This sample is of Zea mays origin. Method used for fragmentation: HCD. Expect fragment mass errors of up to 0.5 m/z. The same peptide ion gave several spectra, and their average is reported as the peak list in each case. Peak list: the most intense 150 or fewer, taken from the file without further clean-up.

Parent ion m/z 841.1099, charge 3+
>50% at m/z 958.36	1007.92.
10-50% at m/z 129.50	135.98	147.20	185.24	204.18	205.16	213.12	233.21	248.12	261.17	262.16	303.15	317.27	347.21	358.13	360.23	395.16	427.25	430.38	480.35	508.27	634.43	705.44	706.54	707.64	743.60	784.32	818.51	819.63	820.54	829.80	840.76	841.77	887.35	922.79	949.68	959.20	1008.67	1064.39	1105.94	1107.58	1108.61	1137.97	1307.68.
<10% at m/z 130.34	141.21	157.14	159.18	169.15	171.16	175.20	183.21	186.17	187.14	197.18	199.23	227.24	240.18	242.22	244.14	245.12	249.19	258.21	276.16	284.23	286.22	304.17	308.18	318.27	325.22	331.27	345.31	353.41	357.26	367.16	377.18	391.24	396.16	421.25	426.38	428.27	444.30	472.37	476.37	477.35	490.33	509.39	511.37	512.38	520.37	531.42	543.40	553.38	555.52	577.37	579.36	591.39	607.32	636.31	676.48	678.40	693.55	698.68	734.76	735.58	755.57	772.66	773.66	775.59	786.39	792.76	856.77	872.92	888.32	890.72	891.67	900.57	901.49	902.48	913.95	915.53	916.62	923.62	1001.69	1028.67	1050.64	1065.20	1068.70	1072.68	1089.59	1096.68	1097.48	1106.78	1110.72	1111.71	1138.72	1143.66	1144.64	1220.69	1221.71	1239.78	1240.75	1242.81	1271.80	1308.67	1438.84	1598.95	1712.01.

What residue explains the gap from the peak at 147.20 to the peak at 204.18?
Observed difference: 56.98. Matching residue: glycine (G). Residue mass: 57.02.

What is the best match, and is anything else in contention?
- SC[Carbamidomethyl]M[Oxidation]LVAADVYRPAAIDQLTILGK, 0.99

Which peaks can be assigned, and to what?
ion	m/z
Imm-Y	135.98
y1	147.20
y3++	159.18
y2	204.18
b2	248.12
y3	317.27
a3	367.16
b3-H2O	377.18
b3	395.16
b3 isotope	396.16
y4	430.38
y8++	444.30
b4	508.27
b4 isotope	509.39
y5	531.42
a5	579.36
b5	607.32
b6	678.40
y13++	698.68
y7	772.66
y15++	829.80
y16++	887.35
y17++	922.79
y18++	958.36
y19++	1007.92
y20++	1064.39
y21++	1137.97
y12	1239.78
y12 isotope	1240.75

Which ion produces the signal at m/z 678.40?
At m/z 678.40: b6, corresponding to the first 6 residues (SCMLVA), charge 1+.

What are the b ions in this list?
b2, b3, b4, b5 and b6.

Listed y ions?
y1, y2, y3, y4, y5, y7, y8, y12, y13, y15, y16, y17, y18, y19, y20 and y21.